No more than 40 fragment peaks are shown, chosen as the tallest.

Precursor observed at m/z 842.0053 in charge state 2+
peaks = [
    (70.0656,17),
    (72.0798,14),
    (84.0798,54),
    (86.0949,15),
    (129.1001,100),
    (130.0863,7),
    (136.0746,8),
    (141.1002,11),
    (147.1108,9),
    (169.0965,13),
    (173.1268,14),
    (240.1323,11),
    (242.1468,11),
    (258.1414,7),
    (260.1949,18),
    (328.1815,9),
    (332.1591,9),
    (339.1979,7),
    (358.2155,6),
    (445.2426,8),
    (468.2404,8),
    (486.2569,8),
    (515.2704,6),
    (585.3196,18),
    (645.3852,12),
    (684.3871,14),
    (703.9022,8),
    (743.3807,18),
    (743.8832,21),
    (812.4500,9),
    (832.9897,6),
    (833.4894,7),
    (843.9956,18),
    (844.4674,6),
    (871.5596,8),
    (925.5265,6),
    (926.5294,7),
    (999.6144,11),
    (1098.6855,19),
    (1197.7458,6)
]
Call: KEVEVVQIIQASVIK
Match confidence: 0.99
Mods: none | Molecular formula: C76H135N19O23 | Calculated mass: 1681.9978 Da | Mass error: -1.1 ppm | Explained intensity: 71% | Bonds covered: 9 of 14 | Precursor neutral mass: 1681.996 Da | Order not fixed by the main ion series: K1-E2, V3-E4, Q10-V13
Fragment ions:
72.0798	Imm-V
84.0798	Imm-K-NH3
86.0949	Imm-L/I
129.1001	y(1)-H2O
130.0863	y(1)-NH3
147.1108	y(1)
240.1323	b(2)-H2O
242.1468	int QI
258.1414	b(2)
260.1949	y(2)
328.1815	int VEV
339.1979	b(3)-H2O
468.2404	b(4)-H2O
486.2569	b(4)
585.3196	b(5)
645.3852	y(6)
684.3871	b(6)
703.9022	b(13)-NH3++
812.4500	b(7)
832.9897	precursor-H2O++
833.4894	precursor-NH3++
871.5596	y(8)
925.5265	b(8)
999.6144	y(9)
1098.6855	y(10)
1197.7458	y(11)

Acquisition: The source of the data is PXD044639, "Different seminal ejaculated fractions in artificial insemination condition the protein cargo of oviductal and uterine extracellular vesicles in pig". The sample was taken from Sus scrofa domesticus. The sample: strain: Large White x Landrace crossbred sows; time: day 6 after onset of estrus or insemination; method: Agilent 6550 Q-TOF, reversed-phase C18, positive ESI, auto MS/MS. Proteolytic enzyme: trypsin. Precursor fragmentation: CID.